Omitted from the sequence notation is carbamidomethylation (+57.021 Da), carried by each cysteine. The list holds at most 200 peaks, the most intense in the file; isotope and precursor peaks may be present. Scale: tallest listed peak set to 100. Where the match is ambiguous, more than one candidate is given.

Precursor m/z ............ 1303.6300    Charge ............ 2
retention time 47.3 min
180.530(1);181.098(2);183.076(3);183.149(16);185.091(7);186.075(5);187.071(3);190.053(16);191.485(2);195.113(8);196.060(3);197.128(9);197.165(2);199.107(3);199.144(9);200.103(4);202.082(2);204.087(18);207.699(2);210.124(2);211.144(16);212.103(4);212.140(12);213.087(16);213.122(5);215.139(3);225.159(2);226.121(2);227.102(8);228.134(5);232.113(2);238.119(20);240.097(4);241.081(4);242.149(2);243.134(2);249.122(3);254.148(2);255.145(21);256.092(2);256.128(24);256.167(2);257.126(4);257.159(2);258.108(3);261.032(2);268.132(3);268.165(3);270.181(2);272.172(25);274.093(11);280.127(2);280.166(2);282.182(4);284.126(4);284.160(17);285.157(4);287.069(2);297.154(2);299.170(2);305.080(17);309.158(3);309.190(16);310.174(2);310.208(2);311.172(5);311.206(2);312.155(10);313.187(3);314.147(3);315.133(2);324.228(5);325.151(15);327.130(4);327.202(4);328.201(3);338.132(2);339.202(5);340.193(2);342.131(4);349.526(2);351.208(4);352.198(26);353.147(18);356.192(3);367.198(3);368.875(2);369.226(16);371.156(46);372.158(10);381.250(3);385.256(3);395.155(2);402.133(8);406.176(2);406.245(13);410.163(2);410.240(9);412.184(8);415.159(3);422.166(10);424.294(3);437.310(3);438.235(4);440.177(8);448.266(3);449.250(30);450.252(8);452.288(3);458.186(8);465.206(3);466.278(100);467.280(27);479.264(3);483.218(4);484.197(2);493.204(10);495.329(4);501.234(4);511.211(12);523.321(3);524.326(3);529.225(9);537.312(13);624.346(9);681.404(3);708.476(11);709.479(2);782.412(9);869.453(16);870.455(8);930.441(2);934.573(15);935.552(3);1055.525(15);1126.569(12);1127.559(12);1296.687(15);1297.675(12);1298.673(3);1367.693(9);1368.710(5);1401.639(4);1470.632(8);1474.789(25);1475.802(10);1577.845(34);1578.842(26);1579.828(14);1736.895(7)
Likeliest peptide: (ac)-M(ox)DPVPGTDSAPLAGLAWSSASAPPPR - 0.99
Share of listed intensity explained: 49%
Protein match: Multivesicular body subunit 12A (MVB12A, Q96EY5)
Species: Homo sapiens
Marked peaks: 190.053 is b1; 238.119 is int(PGT-H2O); 241.081 is b2-CH4SO; 242.149 is int(LAG); 254.148 is int(VPG); 255.145 is y2-NH3; 256.128 is int(PGT); 272.172 is y2; 282.182 is int(APL); 287.069 is b2-H2O; 305.080 is b2; 312.155 is int(DPV); 313.187 is int(AGLA); 338.132 is b3-CH4SO; 339.202 is int(PLAG); 352.198 is y3-NH3; 369.226 is y3; 371.156 is int(PGTD); 372.158 is int(PGTD) iso1; 402.133 is b3; 448.266 is y4-H2O; 449.250 is y4-NH3; 450.252 is y4-NH3 iso1; 452.288 is int(PLAGL); 458.186 is int(PGTDS); 466.278 is y4; 467.280 is y4 iso1; 523.321 is int(PLAGLA); 529.225 is int(PGTDSA); 537.312 is y5; 624.346 is y6; 782.412 is y8; 869.453 is y9; 870.455 is y9 iso1; 1055.525 is y10; 1126.569 is y11; 1367.693 is y14; 1577.845 is y16; 1578.842 is y16 iso1

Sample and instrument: The biological material was derived from Homo sapiens. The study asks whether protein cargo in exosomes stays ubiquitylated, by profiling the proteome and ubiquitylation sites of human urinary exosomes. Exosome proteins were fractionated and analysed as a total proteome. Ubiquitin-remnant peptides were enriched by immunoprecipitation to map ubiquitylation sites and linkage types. Experimental condition: material: urinary exosomes. Proteins were subjected to digestion with trypsin. Peptides were fragmented with HCD.